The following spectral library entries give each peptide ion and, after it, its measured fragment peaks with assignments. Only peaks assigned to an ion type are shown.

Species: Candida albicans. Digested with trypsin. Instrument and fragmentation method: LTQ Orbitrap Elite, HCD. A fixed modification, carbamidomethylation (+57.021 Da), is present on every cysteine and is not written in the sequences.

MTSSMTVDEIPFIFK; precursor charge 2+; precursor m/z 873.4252
104.054 ... 43 = M immonium
120.082 ... 73 = F immonium
129.103 ... 41 = y1-18
130.087 ... 16 = y1-17
147.114 ... 35 = y1
205.102 ... 27 = a2
215.086 ... 24 = b2-18
233.097 ... 32 = b2
294.183 ... 45 = y2
302.119 ... 26 = b3-18
358.215 ... 35 = internal IPF
389.151 ... 25 = b4-18
407.162 ... 11 = b4
407.268 ... 17 = y3
455.218 ... 17 = internal DEIP
651.391 ... 100 = y5
764.474 ... 12 = y6
1008.548 ... 27 = y8
1107.617 ... 18 = y9
1208.669 ... 20 = y10
Assignment confidence: 90%

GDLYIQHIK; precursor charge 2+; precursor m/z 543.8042
101.072 ... 15 = Q immonium
110.072 ... 48 = H immonium
129.103 ... 31 = y1-18
130.087 ... 26 = y1-17
136.077 ... 100 = Y immonium
145.062 ... 8 = a2
147.114 ... 45 = y1
173.057 ... 12 = b2
258.147 ... 9 = a3
260.198 ... 23 = y2
286.142 ... 27 = b3
379.211 ... 27 = internal IQH
397.259 ... 22 = y3
492.296 ... 7 = internal IQHI
507.307 ... 10 = y4-18
508.292 ... 14 = y4-17
525.319 ... 14 = y4
638.403 ... 33 = y5
801.467 ... 29 = y6
Assignment confidence: 99%

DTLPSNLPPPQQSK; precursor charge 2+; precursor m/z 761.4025
101.072 ... 10 = Q immonium
129.103 ... 37 = y1-18
130.087 ... 10 = y1-17
147.114 ... 19 = y1
189.088 ... 5 = a2
199.072 ... 8 = b2-18
217.083 ... 12 = b2
234.146 ... 5 = y2
281.126 ... 7 = internal PSN-18
299.137 ... 28 = internal PSN
312.156 ... 8 = b3-18
315.167 ... 5 = internal SNL
362.206 ... 5 = y3
412.220 ... 17 = internal LPSN
587.319 ... 14 = y5
684.372 ... 33 = y6
764.394 ... 4 = y7-17
781.425 ... 100 = y7
894.504 ... 4 = y8
1192.639 ... 11 = y11
Assignment confidence: 99%